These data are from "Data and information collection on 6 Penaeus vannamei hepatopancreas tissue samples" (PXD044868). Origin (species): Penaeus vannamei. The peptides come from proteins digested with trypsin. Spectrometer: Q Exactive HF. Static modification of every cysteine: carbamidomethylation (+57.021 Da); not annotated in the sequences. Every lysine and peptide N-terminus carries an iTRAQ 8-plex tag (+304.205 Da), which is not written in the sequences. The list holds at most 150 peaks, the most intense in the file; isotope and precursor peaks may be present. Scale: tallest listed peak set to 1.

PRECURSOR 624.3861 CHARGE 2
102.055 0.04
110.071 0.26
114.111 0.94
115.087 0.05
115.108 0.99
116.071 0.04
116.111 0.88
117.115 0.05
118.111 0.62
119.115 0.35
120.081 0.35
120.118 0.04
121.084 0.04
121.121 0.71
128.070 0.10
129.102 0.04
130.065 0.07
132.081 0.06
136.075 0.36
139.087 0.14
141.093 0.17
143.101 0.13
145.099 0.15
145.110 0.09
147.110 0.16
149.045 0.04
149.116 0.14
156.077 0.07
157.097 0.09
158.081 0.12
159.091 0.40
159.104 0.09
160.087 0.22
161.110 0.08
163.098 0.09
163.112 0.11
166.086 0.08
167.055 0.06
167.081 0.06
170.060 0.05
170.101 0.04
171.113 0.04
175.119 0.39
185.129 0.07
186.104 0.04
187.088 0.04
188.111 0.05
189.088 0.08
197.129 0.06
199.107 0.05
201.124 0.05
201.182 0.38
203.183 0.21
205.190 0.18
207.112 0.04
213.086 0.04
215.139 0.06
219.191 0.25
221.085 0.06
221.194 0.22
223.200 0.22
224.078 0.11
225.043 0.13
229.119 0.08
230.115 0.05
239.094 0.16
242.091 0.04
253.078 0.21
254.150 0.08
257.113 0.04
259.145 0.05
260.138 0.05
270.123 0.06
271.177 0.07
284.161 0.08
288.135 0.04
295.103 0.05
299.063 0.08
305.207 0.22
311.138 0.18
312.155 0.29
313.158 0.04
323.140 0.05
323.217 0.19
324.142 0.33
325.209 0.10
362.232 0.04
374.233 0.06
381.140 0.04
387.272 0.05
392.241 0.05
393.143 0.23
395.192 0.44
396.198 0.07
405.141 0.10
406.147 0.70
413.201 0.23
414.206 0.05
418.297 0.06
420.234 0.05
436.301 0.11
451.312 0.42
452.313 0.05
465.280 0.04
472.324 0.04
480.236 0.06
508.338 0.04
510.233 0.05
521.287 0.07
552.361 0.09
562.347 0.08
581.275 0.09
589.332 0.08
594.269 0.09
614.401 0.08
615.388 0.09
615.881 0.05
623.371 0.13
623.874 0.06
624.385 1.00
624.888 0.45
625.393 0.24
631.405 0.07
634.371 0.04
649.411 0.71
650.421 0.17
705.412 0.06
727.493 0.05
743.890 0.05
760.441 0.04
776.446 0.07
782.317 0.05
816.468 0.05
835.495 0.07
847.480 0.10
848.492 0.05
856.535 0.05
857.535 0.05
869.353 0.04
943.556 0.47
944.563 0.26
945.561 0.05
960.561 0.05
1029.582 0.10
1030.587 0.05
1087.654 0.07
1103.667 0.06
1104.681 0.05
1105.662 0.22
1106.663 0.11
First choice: SEIAAALLR
Conf.: 0.90
Runners-up: n/a
PTMs: only the fixed ones
Elemental formula: C48[13C]7H98N15[15N]O16
Calculated monoisotopic mass: 1246.7552 Da
Precursor error: +2.0 ppm
Backbone bonds with an ion: 8 of 8
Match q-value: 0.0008
Stretches of unproven order: none
Explained peaks: imm(E) (102.055), tag reporter (114.111), tag reporter (115.108), tag reporter (116.111), tag reporter (117.115), tag reporter (118.111), tag reporter (119.115), tag reporter (120.118), tag reporter (121.121), y1 (175.119), y2-NH3 (271.177), b1 (392.241), y4 (472.324), b2 (521.287), y6 (614.401), parent-H2O++ (615.388), parent-NH3++ (615.881), parent++ (624.385), parent++ iso1 (624.888), parent++ iso2 (625.393), b3 (634.371), b4 (705.412), y7 (727.493), b5 (776.446), b6 (847.480), y8 (856.535), y8 iso1 (857.535), b7 (960.561)